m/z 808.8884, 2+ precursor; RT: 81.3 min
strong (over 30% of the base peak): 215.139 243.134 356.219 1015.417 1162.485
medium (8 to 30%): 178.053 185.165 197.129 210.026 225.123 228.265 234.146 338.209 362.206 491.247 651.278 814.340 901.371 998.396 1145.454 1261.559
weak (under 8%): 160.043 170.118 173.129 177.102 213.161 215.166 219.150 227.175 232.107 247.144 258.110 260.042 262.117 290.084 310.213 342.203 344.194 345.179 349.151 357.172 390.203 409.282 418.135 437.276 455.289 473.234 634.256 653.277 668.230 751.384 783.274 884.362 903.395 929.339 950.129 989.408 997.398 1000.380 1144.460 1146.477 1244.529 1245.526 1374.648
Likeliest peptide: ELLVFNSYC[+57.0215]EQSK
Reliability: 0.99
Other contenders: n/a
PTMs: carbamidomethylation on C9
Formula: C71H109N17O24S
Calculated mass: 1615.7552 Da
Bonds covered: 10 of 12
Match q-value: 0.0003
Neutral mass: 1615.762 Da
Order not shown by the fragments: E1-L2, S12-K13
Explained peaks:
* 243.134 = b2
* 215.139 = a2
* 1162.485 = y9
* 356.219 = b3
* 1015.417 = y8
* 901.371 = y7
* 1261.559 = y10
* 338.209 = b3-18
* 651.278 = y5
* 185.165 = int LV-28
* 814.340 = y6
* 225.123 = b2-18
* 362.206 = y3
* 1145.454 = y9-17
* 491.247 = y4
* 234.146 = y2
* 998.396 = y8-17
* 1374.648 = y11
* 213.161 = int LV
* 455.289 = b4
* 345.179 = y3-17
* 219.150 = int VF-28
* 437.276 = b4-18
* 227.175 = int LL
* 262.117 = int FN
* 634.256 = y5-17
* 1245.526 = y10-17 13C
* 290.084 = int C[+57.0215]E
* 344.194 = y3-18
* 1144.460 = y9-18
* 247.144 = int VF
* 1244.529 = y10-17
* 349.151 = int FNS
* 473.234 = y4-18
* 258.110 = int EQ
* 997.398 = y8-18

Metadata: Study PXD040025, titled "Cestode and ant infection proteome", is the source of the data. The sample was obtained from Temnothorax nylanderi. Haemolymph in ammonium bicarbonate, reduced (DTT), alkylated (iodoacetamide), LysC/trypsin digested, C18 StageTip; nanoLC 50 cm C18, 90 min gradient, Orbitrap Exploris 480 Top20 DDA with HCD. enzyme=trypsin. Fragmentation by HCD.